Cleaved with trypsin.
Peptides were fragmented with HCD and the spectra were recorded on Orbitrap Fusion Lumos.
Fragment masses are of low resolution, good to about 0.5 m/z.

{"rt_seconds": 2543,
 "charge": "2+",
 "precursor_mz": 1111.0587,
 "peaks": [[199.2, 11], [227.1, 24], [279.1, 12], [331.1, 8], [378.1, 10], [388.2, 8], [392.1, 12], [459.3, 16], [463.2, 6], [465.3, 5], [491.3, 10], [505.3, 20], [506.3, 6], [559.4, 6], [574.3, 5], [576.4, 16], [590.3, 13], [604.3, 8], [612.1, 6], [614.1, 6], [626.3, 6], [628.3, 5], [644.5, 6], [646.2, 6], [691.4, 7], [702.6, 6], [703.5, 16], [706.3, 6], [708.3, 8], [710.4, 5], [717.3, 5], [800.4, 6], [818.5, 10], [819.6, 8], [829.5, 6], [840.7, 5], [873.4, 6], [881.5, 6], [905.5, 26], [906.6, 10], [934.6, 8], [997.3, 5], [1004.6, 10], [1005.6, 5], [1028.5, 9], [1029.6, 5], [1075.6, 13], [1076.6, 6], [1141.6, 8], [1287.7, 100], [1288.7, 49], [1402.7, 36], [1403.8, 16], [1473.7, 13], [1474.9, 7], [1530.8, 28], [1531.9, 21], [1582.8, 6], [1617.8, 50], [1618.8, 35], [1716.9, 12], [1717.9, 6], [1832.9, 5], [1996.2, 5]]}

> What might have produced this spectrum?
{"LLYDVSGADPDAVSDLMAQLK": "confident, 99%"}

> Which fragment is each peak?
199.2 (a2); 227.1 (b2); 388.2 (y3); 459.3 (y4); 505.3 (b4); 506.3 (b4 iso1); 576.4 (a5); 590.3 (y5); 604.3 (b5); 644.5 (y12++); 691.4 (b6); 703.5 (y6); 818.5 (y7); 905.5 (y8); 906.6 (y8 iso1); 934.6 (b9); 1004.6 (y9); 1005.6 (y9 iso1); 1075.6 (y10); 1076.6 (y10 iso1); 1287.7 (y12); 1288.7 (y12 iso1); 1402.7 (y13); 1473.7 (y14); 1474.9 (y14 iso1); 1530.8 (y15); 1531.9 (y15 iso1); 1617.8 (y16); 1618.8 (y16 iso1); 1716.9 (y17); 1717.9 (y17 iso1)

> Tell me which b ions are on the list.
b2, b4, b5, b6 and b9.